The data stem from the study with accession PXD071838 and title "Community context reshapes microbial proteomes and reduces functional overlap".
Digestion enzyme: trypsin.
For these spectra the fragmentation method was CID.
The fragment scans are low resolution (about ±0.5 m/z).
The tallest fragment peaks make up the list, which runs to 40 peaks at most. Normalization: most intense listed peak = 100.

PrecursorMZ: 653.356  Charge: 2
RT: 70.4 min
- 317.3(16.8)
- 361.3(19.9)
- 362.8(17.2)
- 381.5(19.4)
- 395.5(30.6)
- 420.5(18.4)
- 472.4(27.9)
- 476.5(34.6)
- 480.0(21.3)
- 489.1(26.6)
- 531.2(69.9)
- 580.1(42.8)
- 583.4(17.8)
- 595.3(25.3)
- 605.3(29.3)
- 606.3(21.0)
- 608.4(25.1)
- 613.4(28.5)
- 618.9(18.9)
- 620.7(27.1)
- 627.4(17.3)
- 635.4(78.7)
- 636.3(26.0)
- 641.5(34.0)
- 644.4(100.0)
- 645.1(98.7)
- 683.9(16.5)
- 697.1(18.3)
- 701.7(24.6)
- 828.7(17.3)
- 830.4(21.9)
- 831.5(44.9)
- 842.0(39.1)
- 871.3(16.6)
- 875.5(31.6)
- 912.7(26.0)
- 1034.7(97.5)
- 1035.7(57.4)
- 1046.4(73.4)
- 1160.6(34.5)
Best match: DGVGFEIVQTLK
Certainty: firm, 99%
Modified residues: none; Chemical formula: C59H96N14O19; Matched intensity: 34%; Bond coverage: 5 of 11; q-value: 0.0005; Protein match: Uncharacterized protein (SAMN02745229_03262, A0A1M6C331); Location: 417-428; Protein's organism: Butyrivibrio fibrisolvens; Neutral mass: 1304.697 Da; Stretches of unproven order: D1-V3, G4-F5, I7-Q9, L11-K12
Fragment annotation: 361.3: y3; 472.4: y4-NH3; 476.5: b5; 605.3: b6; 644.4: p-H2O²⁺; 701.7: y6; 830.4: y7; 1034.7: y9; 1035.7: y9 iso1; 1046.4: b10